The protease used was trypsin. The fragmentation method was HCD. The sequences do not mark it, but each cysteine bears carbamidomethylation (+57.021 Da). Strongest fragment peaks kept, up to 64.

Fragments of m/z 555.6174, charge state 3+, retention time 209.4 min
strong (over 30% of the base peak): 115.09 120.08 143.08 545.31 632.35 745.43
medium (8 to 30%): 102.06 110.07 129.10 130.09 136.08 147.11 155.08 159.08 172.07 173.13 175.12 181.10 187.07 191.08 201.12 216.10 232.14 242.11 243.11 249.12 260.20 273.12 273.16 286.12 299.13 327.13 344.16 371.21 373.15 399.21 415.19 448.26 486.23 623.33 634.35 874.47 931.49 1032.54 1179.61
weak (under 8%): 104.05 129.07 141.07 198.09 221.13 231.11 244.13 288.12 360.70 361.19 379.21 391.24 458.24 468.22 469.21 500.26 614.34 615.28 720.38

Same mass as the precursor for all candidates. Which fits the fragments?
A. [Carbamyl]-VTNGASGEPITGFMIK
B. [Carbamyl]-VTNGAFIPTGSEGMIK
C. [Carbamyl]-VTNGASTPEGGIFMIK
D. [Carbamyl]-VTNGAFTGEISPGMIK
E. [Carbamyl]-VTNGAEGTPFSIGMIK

D
Totals of matched b and y ions: 8 for A, 10 for B, 8 for C, 16 for D and 10 for E.

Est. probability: 99%
Fragment annotation: 102.06: imm. E | 104.05: imm. M | 115.09: a1 | 120.08: imm. F | 129.07: int. GA | 129.10: y1-H2O | 130.09: y1-NH3 | 141.07: int. TG-H2O | 143.08: b1 | 147.11: y1 | 155.08: int. PG | 159.08: int. TG | 172.07: int. NG | 173.13: int. IS-CO | 187.07: int. GE | 198.09: int. TN-H2O | 201.12: int. IS | 216.10: int. TN | 221.13: int. FT-CO | 231.11: int. FT-H2O | 242.11: int. SPG | 243.11: int. NGA | 244.13: b2 | 249.12: int. FT | 260.20: y2 | 273.12: int. TNG | 273.16: y5^2 | 286.12: int. PGM | 344.16: int. TNGA | 373.15: int. SPGM | 391.24: y3 | 399.21: int. PGMI | 415.19: b4 | 448.26: y4 | 468.22: b5-H2O | 469.21: b5-NH3 | 486.23: b5 | 545.31: y5 | 632.35: y6 | 745.43: y7 | 874.47: y8 | 931.49: y9 | 1032.54: y10 | 1179.61: y11